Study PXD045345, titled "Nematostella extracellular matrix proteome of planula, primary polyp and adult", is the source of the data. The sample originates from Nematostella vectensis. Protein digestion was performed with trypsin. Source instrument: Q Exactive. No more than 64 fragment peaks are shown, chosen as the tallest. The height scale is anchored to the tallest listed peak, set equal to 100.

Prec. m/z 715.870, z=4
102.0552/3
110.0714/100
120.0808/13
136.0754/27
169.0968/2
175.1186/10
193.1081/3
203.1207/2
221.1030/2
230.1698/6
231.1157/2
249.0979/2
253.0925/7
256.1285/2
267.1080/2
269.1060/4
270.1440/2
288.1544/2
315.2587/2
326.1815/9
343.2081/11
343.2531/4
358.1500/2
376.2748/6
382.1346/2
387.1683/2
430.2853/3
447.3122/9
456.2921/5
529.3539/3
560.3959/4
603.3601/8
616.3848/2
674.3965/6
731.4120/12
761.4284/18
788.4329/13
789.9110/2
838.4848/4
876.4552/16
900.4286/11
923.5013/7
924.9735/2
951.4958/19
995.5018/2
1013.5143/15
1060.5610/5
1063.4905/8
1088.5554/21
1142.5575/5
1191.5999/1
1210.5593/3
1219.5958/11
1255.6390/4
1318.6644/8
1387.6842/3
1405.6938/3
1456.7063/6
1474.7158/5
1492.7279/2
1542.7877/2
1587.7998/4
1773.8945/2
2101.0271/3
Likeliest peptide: (tmt)-ISVSDGYHMVSSILEHDSAFLPAR
Posterior probability: 99%
Intensity explained: 86%
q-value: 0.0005
Species: Nematostella vectensis
Neutral mass: 2859.451 Da
Peak assignments: 102.0552 [imm E]; 110.0714 [imm H]; 120.0808 [imm F]; 136.0754 [imm Y]; 169.0968 [PA internal]; 175.1186 [y1]; 203.1207 [MV-CO internal]; 230.1698 [cleaved tag]; 231.1157 [MV internal]; 249.0979 [EH-H2O internal]; 253.0925 [HD internal]; 267.1080 [EH internal]; 269.1060 [HM internal]; 270.1440 [SSI-H2O internal]; 288.1544 [SSI internal]; 315.2587 [a1]; 326.1815 [y3-NH3]; 343.2081 [y3]; 343.2531 [b1]; 358.1500 [GYH internal]; 382.1346 [EHD internal]; 430.2853 [b2]; 456.2921 [y4]; 529.3539 [b3]; 603.3601 [y5]; 616.3848 [b4]; 674.3965 [y6]; 731.4120 [b5]; 761.4284 [y7]; 788.4329 [b6]; 876.4552 [y8]; 923.5013 [a7]; 951.4958 [b7]; 995.5018 [y9-H2O]; 1013.5143 [y9]; 1060.5610 [a8]; 1088.5554 [b8]; 1142.5575 [y10]; 1191.5999 [a9]; 1219.5958 [b9]; 1255.6390 [y11]; 1318.6644 [b10]; 1387.6842 [b11-H2O]; 1405.6938 [b11]; 1474.7158 [b12-H2O]; 1492.7279 [b12]; 1542.7877 [y14]; 1587.7998 [b13-H2O]